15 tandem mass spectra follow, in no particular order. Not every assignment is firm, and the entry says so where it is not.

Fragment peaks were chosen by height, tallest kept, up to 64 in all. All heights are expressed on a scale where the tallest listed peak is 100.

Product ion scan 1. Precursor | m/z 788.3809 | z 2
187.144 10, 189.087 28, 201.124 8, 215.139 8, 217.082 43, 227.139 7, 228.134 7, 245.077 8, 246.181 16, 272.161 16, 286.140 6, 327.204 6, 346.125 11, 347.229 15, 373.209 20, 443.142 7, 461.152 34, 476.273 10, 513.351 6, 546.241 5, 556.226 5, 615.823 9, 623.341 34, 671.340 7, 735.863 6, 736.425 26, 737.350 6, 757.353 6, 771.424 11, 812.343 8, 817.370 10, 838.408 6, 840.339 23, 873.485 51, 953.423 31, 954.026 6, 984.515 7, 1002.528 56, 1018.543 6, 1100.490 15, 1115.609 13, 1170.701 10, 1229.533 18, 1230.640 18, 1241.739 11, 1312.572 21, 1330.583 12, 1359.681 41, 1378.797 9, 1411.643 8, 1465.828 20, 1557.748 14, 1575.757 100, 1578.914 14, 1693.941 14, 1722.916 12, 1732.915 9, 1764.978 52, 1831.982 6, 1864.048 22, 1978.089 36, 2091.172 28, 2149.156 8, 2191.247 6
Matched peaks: a2 (189.087) | TV internal (201.124) | b2 (217.082) | ED internal (245.077) | y2 (246.181) | b3 (346.125) | y3 (347.229) | b4-H2O (443.142) | b4 (461.152) | y4 (476.273) | b5-H2O (556.226) | y10²⁺ (615.823) | y5 (623.341) | y11-H2O²⁺ (671.340) | y12-H2O²⁺ (735.863) | y6 (736.425) | a7 (812.343) | b7 (840.339) | y7 (873.485) | b8 (953.423) | y8-H2O (984.515) | y8 (1002.528) | b9 (1100.490) | y9 (1115.609) | b10 (1229.533) | y10 (1230.640) | b11-H2O (1312.572) | b11 (1330.583) | y11 (1359.681) | b12-H2O (1411.643) | precursor (1575.757)
Interpretation: SEEDIEHIFETVK (prob. 99%)

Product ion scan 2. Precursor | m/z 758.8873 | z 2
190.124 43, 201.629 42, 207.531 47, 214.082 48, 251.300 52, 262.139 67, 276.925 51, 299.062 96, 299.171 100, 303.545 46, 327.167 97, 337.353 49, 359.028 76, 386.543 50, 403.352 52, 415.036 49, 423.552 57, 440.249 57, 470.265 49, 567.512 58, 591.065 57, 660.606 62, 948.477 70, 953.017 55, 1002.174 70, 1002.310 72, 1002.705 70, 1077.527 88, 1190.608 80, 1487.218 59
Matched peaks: b2 (214.082) | y2 (262.139) | a3 (299.171) | b3 (327.167) | b4 (440.249) | y8 (948.477) | y9 (1077.527) | y10 (1190.608)
Interpretation: [+27.9949]-ANILENMVQTLDK (prob. 40%); anything else (prob. 60%)

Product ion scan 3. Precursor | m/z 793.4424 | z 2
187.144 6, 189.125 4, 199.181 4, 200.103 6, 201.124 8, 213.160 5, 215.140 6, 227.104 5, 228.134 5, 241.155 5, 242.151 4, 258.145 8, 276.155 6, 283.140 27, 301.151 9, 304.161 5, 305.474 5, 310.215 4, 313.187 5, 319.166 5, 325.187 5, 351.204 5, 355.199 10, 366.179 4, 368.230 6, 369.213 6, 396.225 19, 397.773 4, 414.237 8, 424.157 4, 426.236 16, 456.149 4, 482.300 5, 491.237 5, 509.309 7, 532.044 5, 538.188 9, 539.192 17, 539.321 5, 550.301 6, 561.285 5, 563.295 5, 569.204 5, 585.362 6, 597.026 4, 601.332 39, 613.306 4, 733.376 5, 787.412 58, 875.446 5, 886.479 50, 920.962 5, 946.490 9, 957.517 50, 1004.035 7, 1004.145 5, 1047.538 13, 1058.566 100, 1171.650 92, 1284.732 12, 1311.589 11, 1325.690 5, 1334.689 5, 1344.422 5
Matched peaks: TI-CO internal (187.144) | b3 (200.103) | LS internal (201.124) | TI internal (215.140) | b4-H2O (283.140) | b4 (301.151) | y2 (304.161) | b5-H2O (396.225) | b5 (414.237) | b6-H2O (509.309) | y5 (601.332) | y6 (787.412) | y7 (886.479) | y8 (957.517) | y9 (1058.566) | y10 (1171.650) | y11 (1284.732)
Interpretation: GAATILTAVWPLSER via the M+1 peak (prob. 99%)

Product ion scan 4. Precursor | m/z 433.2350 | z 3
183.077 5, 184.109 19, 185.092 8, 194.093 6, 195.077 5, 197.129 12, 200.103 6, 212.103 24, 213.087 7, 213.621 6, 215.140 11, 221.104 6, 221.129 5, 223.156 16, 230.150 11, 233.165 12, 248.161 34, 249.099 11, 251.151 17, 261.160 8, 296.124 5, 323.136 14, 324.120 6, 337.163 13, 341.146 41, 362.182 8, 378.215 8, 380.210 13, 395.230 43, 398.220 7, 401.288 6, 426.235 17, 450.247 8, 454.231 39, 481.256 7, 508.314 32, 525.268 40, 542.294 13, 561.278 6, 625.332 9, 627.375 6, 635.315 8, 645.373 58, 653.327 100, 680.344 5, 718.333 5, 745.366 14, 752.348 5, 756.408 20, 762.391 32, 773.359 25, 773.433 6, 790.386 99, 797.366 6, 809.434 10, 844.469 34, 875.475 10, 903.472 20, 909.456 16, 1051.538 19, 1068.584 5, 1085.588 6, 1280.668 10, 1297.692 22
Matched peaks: a2 (184.109) | T[-18.0106]E-CO internal (185.092) | b2-H2O (194.093) | b2-NH3 (195.077) | AQ internal (200.103) | b2 (212.103) | T[-18.0106]E internal (213.087) | HI-CO internal (223.156) | y2-H2O (230.150) | IF-CO internal (233.165) | y2 (248.161) | HI internal (251.151) | IF internal (261.160) | b3-H2O (323.136) | b3-NH3 (324.120) | AQH internal (337.163) | b3 (341.146) | y6-H2O²⁺ (378.215) | y3 (395.230) | HIF internal (398.220) | a4 (426.235) | IAQH internal (450.247) | b4 (454.231) | y4 (508.314) | b5 (525.268) | a6 (625.332) | b6-H2O (635.315) | y5 (645.373) | b6 (653.327) | y6-NH3 (756.408) | a7 (762.391) | b7-NH3 (773.359) | y6 (773.433) | b7 (790.386) | y7 (844.469) | a8 (875.475) | b8 (903.472) | y9-H2O (1068.584) | precursor (1297.692)
Interpretation: QT[-18.0106]EIAQHIFTK (prob. 80%); QTE[-18.0106]IAQHIFTK (prob. 5%)
Localization is not certain.

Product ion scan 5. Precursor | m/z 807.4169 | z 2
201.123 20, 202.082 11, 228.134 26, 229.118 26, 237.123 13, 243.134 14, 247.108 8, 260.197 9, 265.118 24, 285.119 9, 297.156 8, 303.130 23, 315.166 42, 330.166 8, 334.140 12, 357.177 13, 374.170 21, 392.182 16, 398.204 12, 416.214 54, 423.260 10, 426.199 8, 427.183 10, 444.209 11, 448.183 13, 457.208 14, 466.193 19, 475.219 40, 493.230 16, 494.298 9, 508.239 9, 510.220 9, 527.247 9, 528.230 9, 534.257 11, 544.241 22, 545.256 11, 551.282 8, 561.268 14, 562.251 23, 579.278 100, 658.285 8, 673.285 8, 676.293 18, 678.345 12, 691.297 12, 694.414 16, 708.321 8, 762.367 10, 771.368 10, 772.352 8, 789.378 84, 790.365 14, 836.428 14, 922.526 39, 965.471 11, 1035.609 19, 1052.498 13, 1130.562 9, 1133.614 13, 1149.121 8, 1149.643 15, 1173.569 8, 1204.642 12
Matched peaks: y2 (260.197) | y3 (423.260) | y4 (494.298) | y6 (694.414) | y8 (922.526) | y9 (1035.609) | y10 (1149.643)
Interpretation: SDFNNLDISLAYLK via the M+1 peak (prob. 90%)

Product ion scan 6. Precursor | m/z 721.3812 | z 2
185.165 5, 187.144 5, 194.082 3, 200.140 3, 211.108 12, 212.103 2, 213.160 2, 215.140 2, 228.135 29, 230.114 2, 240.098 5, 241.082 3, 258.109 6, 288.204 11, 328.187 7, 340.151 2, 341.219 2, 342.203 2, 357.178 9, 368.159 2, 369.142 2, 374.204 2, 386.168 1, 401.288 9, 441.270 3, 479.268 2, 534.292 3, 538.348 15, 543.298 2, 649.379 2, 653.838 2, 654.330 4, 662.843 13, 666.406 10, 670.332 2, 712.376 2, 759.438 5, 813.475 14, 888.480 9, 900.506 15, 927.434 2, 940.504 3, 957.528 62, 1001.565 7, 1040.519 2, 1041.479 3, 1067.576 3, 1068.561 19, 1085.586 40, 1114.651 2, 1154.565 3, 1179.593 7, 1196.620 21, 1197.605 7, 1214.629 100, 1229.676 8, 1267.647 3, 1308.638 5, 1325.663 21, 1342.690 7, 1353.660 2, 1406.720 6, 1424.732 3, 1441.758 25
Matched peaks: a2 (200.140) | b2-NH3 (211.108) | b2 (228.135) | QE-CO internal (230.114) | QE-H2O internal (240.098) | QE internal (258.109) | y2 (288.204) | b3-NH3 (340.151) | b3 (357.178) | QEQ-H2O internal (368.159) | QEQ internal (386.168) | y3 (401.288) | y8²⁺ (479.268) | y9-H2O²⁺ (534.292) | y4 (538.348) | y9²⁺ (543.298) | y5-NH3 (649.379) | y11-H2O²⁺ (662.843) | y5 (666.406) | precursor-H2O²⁺ (712.376) | y6 (813.475) | y7 (900.506) | y8-NH3 (940.504) | y8 (957.528) | b9 (1041.479) | y9-H2O (1067.576) | y9-NH3 (1068.561) | y9 (1085.586) | b10 (1154.565) | y10-H2O (1196.620) | y10-NH3 (1197.605) | y10 (1214.629) | b11 (1267.647) | y11-NH3 (1325.663) | y11 (1342.690) | precursor (1441.758)
Interpretation: VQEQGSFQHILR (prob. 99%)

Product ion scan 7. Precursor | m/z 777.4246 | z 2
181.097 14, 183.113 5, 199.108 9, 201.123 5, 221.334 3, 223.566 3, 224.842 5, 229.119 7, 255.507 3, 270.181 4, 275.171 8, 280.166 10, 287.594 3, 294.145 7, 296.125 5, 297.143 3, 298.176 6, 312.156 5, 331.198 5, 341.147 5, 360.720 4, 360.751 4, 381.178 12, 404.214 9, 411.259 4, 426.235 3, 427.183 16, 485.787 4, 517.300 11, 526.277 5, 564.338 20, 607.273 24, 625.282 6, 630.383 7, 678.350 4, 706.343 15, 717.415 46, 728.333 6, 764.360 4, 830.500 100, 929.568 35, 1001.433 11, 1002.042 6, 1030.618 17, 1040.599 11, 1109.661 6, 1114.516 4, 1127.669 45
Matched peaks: PT-H2O internal (181.097) | PT internal (199.108) | y2-NH3 (201.123) | LD internal (229.119) | y3 (275.171) | PTV-H2O internal (280.166) | b3-H2O (294.145) | PTV internal (298.176) | b3 (312.156) | y4 (404.214) | PTVI internal (411.259) | b4 (427.183) | y5 (517.300) | y11²⁺ (564.338) | b6-H2O (607.273) | b6 (625.282) | y6 (630.383) | b7-H2O (706.343) | y7 (717.415) | y8 (830.500) | y9 (929.568) | y10 (1030.618) | y11-H2O (1109.661) | y11 (1127.669)
Interpretation: [-18.0106]-ESLDPTVISIIEGAK (prob. 75%); anything else (prob. 25%)

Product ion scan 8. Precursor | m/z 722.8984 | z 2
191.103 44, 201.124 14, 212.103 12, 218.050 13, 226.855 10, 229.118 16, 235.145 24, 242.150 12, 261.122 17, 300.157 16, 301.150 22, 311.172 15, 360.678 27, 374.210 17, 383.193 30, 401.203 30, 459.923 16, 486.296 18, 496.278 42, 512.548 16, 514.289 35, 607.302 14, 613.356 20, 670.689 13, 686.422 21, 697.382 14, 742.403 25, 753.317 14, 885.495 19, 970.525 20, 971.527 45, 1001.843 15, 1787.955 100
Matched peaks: y2 (191.103) | b3 (300.157) | y3-H2O (301.150) | b4-H2O (383.193) | b4 (401.203) | a5 (486.296) | b5-H2O (496.278) | b5 (514.289) | b6 (613.356) | b7 (742.403)
Interpretation: AVETLVELASLQTA (prob. 90%)

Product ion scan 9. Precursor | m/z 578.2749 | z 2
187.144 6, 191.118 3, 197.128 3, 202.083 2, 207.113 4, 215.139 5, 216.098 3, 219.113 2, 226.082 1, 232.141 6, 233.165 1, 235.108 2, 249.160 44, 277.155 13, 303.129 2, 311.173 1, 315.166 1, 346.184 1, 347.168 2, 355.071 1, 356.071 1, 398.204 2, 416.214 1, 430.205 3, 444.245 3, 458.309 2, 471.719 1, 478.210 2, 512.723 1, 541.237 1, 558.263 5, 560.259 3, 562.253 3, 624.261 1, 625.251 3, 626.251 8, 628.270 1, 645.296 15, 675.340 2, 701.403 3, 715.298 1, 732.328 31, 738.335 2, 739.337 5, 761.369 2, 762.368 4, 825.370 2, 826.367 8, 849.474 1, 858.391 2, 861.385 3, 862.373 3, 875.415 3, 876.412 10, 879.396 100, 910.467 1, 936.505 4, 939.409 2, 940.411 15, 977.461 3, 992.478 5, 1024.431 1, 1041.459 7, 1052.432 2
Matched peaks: FS-CO internal (207.113) | SQ internal (216.098) | QN[-17.0265] internal (226.082) | FS internal (235.108) | a2 (249.160) | b2 (277.155) | SSQ internal (303.129) | y4 (430.205) | y5-NH3 (541.237) | y5 (558.263) | y6-NH3 (628.270) | y6 (645.296) | y7-NH3 (715.298) | y7 (732.328) | y8-H2O (861.385) | b8-H2O (862.373) | y8 (879.396) | y9 (992.478)
Interpretation: YIFSSQN[-17.0265]GTR (prob. 45%); YIFSSQ[-17.0265]NGTR (prob. 20%); anything else (prob. 35%)
Localization is not certain.

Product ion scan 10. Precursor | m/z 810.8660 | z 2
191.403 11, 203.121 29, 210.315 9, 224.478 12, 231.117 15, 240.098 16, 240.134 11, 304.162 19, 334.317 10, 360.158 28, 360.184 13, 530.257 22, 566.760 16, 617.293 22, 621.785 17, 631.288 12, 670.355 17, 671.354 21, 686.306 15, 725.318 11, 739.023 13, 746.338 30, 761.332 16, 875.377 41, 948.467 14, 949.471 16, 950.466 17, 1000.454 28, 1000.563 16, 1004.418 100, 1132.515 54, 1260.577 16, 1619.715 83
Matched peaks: a2 (203.121) | b2 (231.117) | y2 (304.162) | b3 (360.158) | y4 (530.257) | y9²⁺ (566.760) | y5 (617.293) | y10-H2O²⁺ (621.785) | y11-H2O²⁺ (686.306) | y6 (746.338) | y7 (875.377) | y8 (1004.418) | y9 (1132.515) | y10 (1260.577)
Interpretation: VMEQKEEESPEER via the M+1 peak (prob. 99%)

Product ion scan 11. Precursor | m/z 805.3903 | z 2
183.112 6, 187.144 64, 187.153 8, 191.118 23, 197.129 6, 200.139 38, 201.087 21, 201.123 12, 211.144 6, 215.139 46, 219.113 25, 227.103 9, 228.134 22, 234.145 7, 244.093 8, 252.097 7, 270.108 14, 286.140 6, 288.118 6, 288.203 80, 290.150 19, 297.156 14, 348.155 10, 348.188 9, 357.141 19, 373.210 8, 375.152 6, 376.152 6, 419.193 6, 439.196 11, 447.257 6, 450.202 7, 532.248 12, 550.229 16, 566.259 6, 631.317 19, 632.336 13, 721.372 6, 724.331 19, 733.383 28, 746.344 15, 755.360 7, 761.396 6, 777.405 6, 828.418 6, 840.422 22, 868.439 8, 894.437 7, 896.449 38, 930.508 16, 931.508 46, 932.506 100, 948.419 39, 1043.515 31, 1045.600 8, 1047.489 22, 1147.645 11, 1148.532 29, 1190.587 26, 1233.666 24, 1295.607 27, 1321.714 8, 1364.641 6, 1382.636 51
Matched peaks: a2 (191.118) | b2 (219.113) | y2 (234.145) | b3 (290.150) | y3 (348.188) | b4 (419.193) | y4 (447.257) | b5 (566.259) | y6 (632.336) | y7 (733.383) | y8 (896.449) | y9 (1043.515) | y10 (1190.587)
Interpretation: AFAEFFYTGQVNSK via the M+1 peak (prob. 99%)

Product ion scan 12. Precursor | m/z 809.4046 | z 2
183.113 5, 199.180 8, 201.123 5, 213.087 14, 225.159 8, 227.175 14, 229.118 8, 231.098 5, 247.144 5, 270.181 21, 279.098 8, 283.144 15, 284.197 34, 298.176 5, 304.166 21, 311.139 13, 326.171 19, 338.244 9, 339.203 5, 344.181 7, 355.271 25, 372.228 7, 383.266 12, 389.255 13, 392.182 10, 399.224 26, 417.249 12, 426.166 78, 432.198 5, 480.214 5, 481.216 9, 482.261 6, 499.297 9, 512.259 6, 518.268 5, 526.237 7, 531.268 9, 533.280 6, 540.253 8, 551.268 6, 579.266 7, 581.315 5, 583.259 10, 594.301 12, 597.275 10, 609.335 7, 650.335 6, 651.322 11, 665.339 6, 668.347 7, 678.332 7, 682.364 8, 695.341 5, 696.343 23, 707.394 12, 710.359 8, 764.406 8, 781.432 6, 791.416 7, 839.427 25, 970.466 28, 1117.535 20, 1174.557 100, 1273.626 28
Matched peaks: b2-H2O (213.087) | b2 (231.098) | LVG internal (270.181) | VGF internal (304.166) | b3-H2O (326.171) | b3 (344.181) | EYV internal (392.182) | LVGF internal (417.249) | b5-H2O (482.261) | y10-NH3²⁺ (579.266) | y5 (609.335) | y7 (839.427) | y8 (970.466) | y9 (1117.535) | y10 (1174.557) | y11 (1273.626)
Interpretation: ETLVGFMTEYVATR via the M+1 peak (prob. 99%)

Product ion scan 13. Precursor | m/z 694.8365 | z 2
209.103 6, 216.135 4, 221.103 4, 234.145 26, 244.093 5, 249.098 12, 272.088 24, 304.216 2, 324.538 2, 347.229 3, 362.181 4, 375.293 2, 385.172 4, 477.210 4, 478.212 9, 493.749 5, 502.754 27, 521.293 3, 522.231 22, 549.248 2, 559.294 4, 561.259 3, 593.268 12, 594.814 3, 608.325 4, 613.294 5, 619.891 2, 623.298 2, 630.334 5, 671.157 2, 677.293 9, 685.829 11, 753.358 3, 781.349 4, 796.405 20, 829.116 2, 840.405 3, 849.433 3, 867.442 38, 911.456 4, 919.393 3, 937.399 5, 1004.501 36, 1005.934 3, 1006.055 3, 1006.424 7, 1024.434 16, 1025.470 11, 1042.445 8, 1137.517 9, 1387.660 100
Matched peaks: HA internal (209.103) | y2-H2O (216.135) | y2 (234.145) | a3 (244.093) | b3 (272.088) | y3 (347.229) | b4 (385.172) | b10²⁺ (478.212) | y10-H2O²⁺ (493.749) | y10²⁺ (502.754) | y5 (521.293) | b5 (522.231) | y11²⁺ (559.294) | b6 (593.268) | y12²⁺ (594.814) | y6 (608.325) | precursor-H2O²⁺ (685.829) | a8 (753.358) | b8 (781.349) | y8 (796.405) | y9-H2O (849.433) | y9 (867.442) | b10-H2O (937.399) | y10 (1004.501) | b11-H2O (1024.434) | b11 (1042.445) | b12-H2O (1137.517)
Interpretation: [+27.9949]-GDAIHATSSSSISK (prob. 85%); anything else (prob. 15%)

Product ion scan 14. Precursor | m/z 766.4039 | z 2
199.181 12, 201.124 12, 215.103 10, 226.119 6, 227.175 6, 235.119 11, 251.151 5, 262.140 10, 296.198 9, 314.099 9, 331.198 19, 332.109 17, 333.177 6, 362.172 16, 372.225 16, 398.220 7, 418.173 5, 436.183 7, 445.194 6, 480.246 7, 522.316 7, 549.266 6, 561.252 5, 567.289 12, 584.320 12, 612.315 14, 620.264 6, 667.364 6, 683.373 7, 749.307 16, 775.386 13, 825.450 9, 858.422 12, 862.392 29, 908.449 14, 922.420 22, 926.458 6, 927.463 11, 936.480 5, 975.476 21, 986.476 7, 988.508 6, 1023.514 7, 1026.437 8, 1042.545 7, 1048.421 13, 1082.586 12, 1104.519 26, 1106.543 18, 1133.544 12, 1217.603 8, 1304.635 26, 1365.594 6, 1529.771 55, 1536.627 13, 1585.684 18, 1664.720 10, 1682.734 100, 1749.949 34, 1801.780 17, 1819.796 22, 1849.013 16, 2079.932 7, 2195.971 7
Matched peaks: a2 (199.181) | b2 (227.175) | b3-H2O (296.198) | y5 (620.264) | y6 (749.307) | y7 (862.392) | y8 (975.476) | y9 (1104.519) | y10 (1217.603) | y11 (1304.635)
Interpretation: LLSIEILEDDSQR via the M+1 peak (prob. 99%)

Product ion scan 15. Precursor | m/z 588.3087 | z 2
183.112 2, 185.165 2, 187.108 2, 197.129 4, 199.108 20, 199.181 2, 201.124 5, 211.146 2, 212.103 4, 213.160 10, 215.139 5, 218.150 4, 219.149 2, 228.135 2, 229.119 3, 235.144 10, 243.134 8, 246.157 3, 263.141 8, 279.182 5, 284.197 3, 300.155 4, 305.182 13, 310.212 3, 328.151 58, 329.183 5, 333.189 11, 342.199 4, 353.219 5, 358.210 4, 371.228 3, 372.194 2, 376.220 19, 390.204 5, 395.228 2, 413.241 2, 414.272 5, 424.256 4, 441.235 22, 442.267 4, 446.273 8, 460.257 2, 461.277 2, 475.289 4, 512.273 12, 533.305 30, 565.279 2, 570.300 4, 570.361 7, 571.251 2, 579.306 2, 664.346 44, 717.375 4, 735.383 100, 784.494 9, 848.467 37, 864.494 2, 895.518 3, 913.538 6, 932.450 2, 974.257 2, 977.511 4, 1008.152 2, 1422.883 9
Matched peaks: SL-H2O internal (183.112) | b2 (199.108) | SL internal (201.124) | LE-CO internal (215.139) | LE internal (243.134) | y2 (246.157) | a3 (300.155) | b3 (328.151) | y3 (333.189) | a4 (413.241) | b4 (441.235) | y4 (446.273) | b5 (512.273) | y5 (533.305) | precursor-H2O²⁺ (579.306) | y6 (664.346) | y7-H2O (717.375) | y7 (735.383) | y8 (848.467) | y9 (977.511)
Interpretation: [+27.9949]-GLEIAMSLSAR (prob. 85%); anything else (prob. 15%)

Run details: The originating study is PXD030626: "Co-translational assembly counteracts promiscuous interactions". The sample material stems from Saccharomyces cerevisiae. Cleaved with trypsin. The peptides were measured on Orbitrap Fusion Lumos. Fragments with a clear isotope pattern were recalculated as singly charged ions.